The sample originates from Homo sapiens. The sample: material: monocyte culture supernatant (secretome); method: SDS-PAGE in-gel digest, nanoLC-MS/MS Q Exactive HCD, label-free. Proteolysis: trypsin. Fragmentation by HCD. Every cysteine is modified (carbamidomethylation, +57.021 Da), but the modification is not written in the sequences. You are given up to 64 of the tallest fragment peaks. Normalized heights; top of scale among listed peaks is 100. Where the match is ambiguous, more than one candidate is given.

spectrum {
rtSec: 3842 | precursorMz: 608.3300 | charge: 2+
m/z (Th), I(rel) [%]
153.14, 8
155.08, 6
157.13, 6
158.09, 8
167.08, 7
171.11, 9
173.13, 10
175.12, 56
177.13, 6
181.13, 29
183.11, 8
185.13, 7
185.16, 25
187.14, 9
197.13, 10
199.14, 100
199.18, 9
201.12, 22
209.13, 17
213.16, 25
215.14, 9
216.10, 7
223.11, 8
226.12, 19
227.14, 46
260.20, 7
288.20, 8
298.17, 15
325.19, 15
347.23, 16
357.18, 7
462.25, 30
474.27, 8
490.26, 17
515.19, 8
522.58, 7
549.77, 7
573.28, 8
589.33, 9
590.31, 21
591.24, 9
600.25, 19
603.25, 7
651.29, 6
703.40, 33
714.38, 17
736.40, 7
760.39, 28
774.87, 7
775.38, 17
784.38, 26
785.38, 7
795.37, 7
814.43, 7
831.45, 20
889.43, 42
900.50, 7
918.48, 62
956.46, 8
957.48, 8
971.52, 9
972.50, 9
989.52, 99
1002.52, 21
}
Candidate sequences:
* (+42.01)-ALASQLQDSLK | very high
Formula: C52H90N14O19
Monoisotopic mass: 1214.6507 Da
Bonds covered: 8 of 10
Source protein: Vinculin (VCL, P18206)
Observed mass: 1214.645 Da
Fragment assignments: 260.20 is y2+ +LK, 347.23 is y3+ +S, 462.25 is y4+ +D, 590.31 is y5+ +Q, 703.40 is y6+ +L, 831.45 is y7+ +Q, 918.48 is y8+ +S, 989.52 is y9+ +A, 227.14 is b2+ +(+42.01)-AL, 298.17 is b3+ +A, 956.46 is b9+, 573.28 is y5-NH3+, 814.43 is y7-NH3+, 971.52 is y9-H2O+, 972.50 is y9-NH3+, 209.13 is b2-H2O+, 736.40 is b7-H2O+, 199.14 is a2+, 157.13 is int LA-CO, 173.13 is int SL-CO, 183.11 is int SL-H2O, 185.13 is int LA, 201.12 is int SL, 216.10 is int SQ, 357.18 is int LQD